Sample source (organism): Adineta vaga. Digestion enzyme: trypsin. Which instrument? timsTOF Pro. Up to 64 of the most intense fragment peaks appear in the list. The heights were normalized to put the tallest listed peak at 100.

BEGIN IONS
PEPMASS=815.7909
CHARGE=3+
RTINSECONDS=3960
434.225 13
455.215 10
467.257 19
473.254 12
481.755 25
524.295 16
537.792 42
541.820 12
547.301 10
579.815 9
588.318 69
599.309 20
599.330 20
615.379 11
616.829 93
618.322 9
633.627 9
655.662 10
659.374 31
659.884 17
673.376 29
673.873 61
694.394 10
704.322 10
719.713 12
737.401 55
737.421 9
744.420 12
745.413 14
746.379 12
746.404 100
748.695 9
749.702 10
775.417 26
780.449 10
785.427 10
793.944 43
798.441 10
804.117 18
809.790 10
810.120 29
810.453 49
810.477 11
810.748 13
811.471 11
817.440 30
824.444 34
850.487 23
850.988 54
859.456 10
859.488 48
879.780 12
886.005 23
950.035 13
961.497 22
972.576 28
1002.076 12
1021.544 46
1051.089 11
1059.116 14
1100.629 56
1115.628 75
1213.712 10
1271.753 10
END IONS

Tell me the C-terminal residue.
Lysine [K].

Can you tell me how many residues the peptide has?
23 residues.

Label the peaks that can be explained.
434.225 y4
547.301 y5 +L
746.404 y7 +AQ
859.488 y8 +L
972.576 y9 +L
1100.629 y10 +Q
1213.712 y11 +I
811.471 y15++
1002.076 y18++ +RPQ
1115.628 y21++ +GGL
599.330 b6
824.444 b8 +PQ
961.497 b9 +H
537.792 b10++ +L
588.318 b11++ +T
616.829 b12++ +G
673.376 b13++ +I
737.401 b14++ +Q
793.944 b15++ +L
850.487 b16++ +L
886.005 b17++ +A
950.035 b18++ +Q
541.820 y10-H2O++
785.427 b15-NH3++
809.790 precursor-H2O+++
810.120 precursor-NH3+++
810.453 precursor-NH3+++ M+1

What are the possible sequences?
1. QSGGLRPQHLTGIQLLAQLSEAK: 0.99

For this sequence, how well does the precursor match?
The theoretical m/z is 815.7906, which gives an error of +0.4 ppm.

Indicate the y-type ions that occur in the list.
y4, y5, y7, y8, y9, y10, y11, y15, y18 and y21.

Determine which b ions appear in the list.
b6, b8, b9, b10, b11, b12, b13, b14, b15, b16, b17 and b18.

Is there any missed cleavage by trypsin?
The peptide contains none.